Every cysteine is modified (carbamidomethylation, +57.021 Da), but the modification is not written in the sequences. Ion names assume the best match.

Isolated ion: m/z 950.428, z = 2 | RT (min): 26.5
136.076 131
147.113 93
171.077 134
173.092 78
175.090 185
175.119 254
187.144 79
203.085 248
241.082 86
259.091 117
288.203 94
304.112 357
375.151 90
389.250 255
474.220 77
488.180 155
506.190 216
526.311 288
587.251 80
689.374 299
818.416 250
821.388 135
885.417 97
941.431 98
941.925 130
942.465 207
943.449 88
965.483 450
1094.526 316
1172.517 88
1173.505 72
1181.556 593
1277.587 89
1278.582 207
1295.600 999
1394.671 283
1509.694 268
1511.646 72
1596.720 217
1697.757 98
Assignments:
1295.60 y(10)
1181.56 y(9)
965.48 y(7)
304.11 int(TSD)
1094.53 y(8)
689.37 y(5)
526.31 y(4)
1394.67 y(11)
1509.69 y(12)
389.25 y(3)
175.12 y(1)
818.42 y(6)
203.09 b(2)
1596.72 y(13)
506.19 b(5)
1278.58 y(10)-NH3
175.09 a(2)
488.18 b(5)-H2O
136.08 imm(Y)
941.93 p-NH3 2+
941.43 p-H2O 2+
288.20 y(2)
375.15 int(ATSD)
1277.59 y(10)-H2O
587.25 b(6)-H2O
173.09 int(AT)
Match: MATSDVNSEFEYHTIR
Confidence in the match: secure
Formula: C81H122N22O29S; Cleavages seen: 14 of 15; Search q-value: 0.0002; Protein match: Protein DD3-3 (pdam_00003549, A0A3M6V6G1); Residues: 1588-1603; Observed mass: 1898.841 Da; Order not shown by the fragments: M1-A2

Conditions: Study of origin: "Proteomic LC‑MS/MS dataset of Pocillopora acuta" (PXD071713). Sample species: Pocillopora acuta. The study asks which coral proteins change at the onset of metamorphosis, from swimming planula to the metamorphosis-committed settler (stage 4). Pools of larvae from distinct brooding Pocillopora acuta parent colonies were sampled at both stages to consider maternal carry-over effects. Sample details: material: whole larvae (pool of 10); time: stage 4 settler. Proteolysis: trypsin. Fragmentation was carried out by HCD, with Q Exactive HF as the instrument.